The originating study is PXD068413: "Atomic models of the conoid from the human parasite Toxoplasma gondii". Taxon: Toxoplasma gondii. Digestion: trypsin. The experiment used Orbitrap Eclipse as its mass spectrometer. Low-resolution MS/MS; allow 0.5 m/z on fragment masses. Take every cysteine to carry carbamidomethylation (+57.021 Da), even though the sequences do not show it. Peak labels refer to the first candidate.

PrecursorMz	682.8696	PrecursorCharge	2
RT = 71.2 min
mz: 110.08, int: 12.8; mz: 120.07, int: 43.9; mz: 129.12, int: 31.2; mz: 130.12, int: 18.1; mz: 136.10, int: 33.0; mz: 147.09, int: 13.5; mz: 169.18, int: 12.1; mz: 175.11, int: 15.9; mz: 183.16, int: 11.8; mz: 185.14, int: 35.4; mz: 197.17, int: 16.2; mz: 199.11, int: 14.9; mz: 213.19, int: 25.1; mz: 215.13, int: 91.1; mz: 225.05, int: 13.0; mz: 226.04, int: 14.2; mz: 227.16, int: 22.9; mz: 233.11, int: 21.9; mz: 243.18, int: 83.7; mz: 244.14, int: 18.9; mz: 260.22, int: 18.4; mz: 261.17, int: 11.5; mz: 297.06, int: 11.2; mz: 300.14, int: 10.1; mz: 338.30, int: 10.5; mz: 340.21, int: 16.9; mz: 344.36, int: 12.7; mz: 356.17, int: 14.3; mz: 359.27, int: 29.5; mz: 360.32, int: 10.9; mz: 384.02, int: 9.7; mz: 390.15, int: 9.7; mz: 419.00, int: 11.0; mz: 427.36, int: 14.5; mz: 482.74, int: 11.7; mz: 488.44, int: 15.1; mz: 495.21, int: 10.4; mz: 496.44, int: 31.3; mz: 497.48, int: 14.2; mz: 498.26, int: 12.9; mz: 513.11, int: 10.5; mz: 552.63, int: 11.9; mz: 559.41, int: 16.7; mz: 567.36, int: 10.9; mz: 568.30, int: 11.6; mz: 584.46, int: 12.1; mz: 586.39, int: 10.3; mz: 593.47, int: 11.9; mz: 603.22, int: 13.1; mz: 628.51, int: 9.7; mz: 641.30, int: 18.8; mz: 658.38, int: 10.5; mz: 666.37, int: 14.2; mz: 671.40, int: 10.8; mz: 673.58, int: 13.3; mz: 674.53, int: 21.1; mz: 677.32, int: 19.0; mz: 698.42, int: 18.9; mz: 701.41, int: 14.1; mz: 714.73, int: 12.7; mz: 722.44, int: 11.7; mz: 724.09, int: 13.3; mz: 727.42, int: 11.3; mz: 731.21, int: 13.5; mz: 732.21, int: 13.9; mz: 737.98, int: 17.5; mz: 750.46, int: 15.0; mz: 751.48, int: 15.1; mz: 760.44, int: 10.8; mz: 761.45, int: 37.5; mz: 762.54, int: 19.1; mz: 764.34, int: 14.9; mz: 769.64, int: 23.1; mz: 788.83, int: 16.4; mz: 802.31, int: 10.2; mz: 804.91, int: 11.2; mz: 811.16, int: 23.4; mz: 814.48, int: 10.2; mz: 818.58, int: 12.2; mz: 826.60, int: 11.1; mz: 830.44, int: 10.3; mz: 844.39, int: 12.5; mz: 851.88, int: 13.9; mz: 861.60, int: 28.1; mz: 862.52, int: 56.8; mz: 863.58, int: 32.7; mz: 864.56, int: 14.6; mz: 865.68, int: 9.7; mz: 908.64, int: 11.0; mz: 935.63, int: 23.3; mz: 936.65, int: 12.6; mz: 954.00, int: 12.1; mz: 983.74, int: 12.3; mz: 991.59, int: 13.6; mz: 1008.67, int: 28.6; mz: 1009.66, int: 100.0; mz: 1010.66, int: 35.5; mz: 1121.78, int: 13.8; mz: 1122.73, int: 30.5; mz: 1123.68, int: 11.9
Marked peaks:
ion	m/z
y1 +K	147.09
y2 +I	260.22
y3 +V	359.27
y4 +E	488.44
y5 +A	559.41
y7 +SN[Deamidated]	761.45
y8 +T	862.52
y9 +F	1009.66
y10 +I	1122.73
b2 +EL	243.18
b3 +I	356.17
y1-H2O	129.12
b2-H2O	225.05
b3-H2O	338.30
b5-H2O	586.39
a2	215.13
imm. F	120.07
y7 13C	762.54
y8 13C	863.58
y9 13C	1010.66
y10 13C	1123.68
Peptide candidates:
  ELIFTSN[Deamidated]AEVIK (prob. 0.95)
PTMs: deamidation on N7
Molecular formula: C62H101N13O21
Monoisotopic mass: 1363.7235 Da
Mass error: +0.8 ppm
Explained intensity: 38%
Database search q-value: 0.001
From protein: Myosin-A (O00934)
Location: 520-531
Taxon: Toxoplasma gondii
Measured neutral mass: 1363.725 Da
Order not fixed by the main ion series: E1-L2, S6-N7